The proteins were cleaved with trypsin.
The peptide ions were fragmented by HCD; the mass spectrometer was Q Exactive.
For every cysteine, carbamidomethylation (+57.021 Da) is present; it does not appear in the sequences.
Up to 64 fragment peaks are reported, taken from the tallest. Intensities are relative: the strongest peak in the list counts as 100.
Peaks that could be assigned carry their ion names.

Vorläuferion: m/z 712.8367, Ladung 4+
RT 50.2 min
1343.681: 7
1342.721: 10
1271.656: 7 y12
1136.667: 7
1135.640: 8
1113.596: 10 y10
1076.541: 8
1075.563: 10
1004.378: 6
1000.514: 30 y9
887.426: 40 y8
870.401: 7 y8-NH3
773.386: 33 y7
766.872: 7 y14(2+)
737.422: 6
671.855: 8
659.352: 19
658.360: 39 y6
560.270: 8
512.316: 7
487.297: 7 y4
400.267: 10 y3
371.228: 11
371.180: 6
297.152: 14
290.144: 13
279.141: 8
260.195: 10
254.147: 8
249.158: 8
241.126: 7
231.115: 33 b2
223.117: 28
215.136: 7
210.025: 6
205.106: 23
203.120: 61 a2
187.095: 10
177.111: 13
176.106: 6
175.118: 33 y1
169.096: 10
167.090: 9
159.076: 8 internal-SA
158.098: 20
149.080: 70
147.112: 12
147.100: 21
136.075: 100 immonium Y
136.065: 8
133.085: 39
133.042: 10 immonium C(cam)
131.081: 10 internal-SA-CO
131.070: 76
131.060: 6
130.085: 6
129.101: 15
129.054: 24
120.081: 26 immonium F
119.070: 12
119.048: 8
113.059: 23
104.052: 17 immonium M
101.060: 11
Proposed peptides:
- MVFTSSADGGSYICTGTLLNN[+0.9840]GNSPKR (85%)
Modified residues: deamidation on N21 | Calculated mass: 2847.3167 Da | Precursor error: +0.3 ppm | Explained intensity: 43% | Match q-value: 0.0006 | Observed mass: 2847.318 Da